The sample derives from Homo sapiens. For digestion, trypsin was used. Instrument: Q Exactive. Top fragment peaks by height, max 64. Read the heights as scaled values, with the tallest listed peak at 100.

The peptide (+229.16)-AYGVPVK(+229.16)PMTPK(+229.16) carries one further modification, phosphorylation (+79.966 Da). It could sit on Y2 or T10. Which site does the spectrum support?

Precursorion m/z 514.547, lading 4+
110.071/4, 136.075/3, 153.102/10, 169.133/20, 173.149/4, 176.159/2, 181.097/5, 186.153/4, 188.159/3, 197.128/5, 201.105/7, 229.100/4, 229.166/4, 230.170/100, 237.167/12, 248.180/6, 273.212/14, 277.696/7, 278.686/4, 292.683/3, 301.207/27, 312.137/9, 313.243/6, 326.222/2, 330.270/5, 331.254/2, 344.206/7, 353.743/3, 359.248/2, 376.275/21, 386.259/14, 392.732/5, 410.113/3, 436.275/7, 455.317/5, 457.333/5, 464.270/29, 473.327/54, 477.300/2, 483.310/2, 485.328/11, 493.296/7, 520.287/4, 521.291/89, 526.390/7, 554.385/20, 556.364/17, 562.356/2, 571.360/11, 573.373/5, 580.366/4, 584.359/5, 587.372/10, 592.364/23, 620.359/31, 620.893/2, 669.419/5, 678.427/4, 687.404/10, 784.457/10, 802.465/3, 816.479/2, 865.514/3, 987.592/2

The site is T10: (+229.16)-AYGVPVK(+229.16)PMT(+79.97)PK(+229.16). T10 fits b2 at 464.270, b3 at 521.291 and b4 at 620.359; the alternative, Y2, fails to.

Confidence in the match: confident
Annotation:
whole tag	230.170
b3	521.291
y2	473.327
b4	620.359
b2	464.270
b1	301.207
a4	592.364
y1	376.275
int(PVK(+229.16))	554.385
int(VP-CO)	169.133
y3-H3PO4	556.364
a1	273.212
y2 2+	237.167
y6-H3PO4 2+	571.360
y5-H3PO4	784.457
y4-H3PO4	687.404
b7 2+	587.372
a2	436.275
a3	493.296
int(PM-CO)	201.105
y4-H3PO4 2+	344.206
y8-H3PO4 2+	669.419
int(VK(+229.16))	457.333
y2-H2O	455.317
y5-H3PO4 2+	392.732
int(VP)	197.128
int(PM)	229.100
y3-H3PO4 2+	278.686
imm. Y	136.075
int(PMT(+79.97))	410.113
y7-H3PO4 2+	620.893
y1-NH3	359.248
b6	816.479